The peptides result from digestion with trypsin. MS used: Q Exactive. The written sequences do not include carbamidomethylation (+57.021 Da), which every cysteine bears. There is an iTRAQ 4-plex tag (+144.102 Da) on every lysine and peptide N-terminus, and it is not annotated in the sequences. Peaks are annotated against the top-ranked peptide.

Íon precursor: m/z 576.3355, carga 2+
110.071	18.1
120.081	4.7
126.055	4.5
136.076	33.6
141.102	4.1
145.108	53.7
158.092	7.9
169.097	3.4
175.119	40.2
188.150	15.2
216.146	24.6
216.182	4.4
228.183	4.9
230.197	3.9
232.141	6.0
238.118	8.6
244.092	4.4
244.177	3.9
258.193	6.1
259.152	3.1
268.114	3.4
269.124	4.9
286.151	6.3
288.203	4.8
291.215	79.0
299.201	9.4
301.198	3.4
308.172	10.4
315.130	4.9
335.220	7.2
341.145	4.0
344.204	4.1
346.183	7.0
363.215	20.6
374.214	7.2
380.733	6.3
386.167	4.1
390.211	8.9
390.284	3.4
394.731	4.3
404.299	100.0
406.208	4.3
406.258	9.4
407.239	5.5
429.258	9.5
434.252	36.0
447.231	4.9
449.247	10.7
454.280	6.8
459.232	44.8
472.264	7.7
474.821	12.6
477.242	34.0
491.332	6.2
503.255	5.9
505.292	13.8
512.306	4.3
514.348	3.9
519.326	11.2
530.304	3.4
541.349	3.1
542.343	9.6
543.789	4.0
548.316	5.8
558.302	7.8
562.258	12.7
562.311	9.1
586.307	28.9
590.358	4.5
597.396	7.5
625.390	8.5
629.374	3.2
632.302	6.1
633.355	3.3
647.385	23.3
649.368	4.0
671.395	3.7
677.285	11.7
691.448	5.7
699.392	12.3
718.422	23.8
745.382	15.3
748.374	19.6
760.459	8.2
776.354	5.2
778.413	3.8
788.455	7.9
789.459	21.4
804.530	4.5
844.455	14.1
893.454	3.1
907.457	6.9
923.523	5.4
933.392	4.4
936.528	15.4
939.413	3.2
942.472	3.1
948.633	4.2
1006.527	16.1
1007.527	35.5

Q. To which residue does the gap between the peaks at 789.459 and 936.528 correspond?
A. Gap: 147.069 | Match: phenylalanine (F) | Residue mass: 147.068

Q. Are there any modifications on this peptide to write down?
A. Negative.

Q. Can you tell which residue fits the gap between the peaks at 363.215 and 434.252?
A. A gap of 71.037 fits alanine (A), residue mass 71.037.

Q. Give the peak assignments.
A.
- 404.299: y2+
- 291.215: y1+
- 145.108: cleaved tag
- 434.252: b3+
- 216.146: b1+
- 718.422: y6+
- 647.385: y5+
- 789.459: y7+
- 363.215: b2+
- 748.374: b7+
- 936.528: y8+
- 188.150: a1+
- 505.292: b4+
- 519.326: y3+
- 406.258: a3+
- 562.311: b5+
- 335.220: a2+
- 315.130: int(AGAD)
- 120.081: imm. F
- 590.358: y4+
- 244.092: int(GAD)
- 629.374: y5-H2O+

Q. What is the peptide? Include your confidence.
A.
1. AFAAGADIK: very high, 99%